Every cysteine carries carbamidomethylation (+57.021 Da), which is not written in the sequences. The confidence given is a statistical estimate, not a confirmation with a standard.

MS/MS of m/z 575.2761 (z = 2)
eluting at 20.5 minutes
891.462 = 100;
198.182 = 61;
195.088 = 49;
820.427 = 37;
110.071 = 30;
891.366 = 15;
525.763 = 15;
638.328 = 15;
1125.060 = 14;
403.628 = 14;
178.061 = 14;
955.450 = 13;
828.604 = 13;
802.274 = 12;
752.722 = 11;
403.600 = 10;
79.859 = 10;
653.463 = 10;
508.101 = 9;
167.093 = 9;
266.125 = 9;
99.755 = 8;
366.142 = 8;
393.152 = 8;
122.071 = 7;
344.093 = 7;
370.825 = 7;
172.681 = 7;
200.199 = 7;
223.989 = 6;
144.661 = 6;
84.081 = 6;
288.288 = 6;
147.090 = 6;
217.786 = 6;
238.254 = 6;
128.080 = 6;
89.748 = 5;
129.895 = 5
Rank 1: GHAM[Oxidation]VTAQYR 0.90
Formula: C48H76N16O15S; Calculated monoisotopic mass: 1148.5397 Da; Bond coverage: 3 of 9; Residues the ladder does not order: G1-H2, M4-V5, T6-R10
Peak identities: 195.088 b2, 820.427 y7-CH4SO, 110.071 imm(H), 638.328 y5, 955.450 y8, 167.093 a2, 266.125 b3

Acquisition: The sample is from Schistosoma mansoni. Experimental condition: material: esophageal fragment of adult worm; time: adult, 45 days after mouse infection. Peptides were generated by digestion with trypsin. Measured on Q Exactive HF.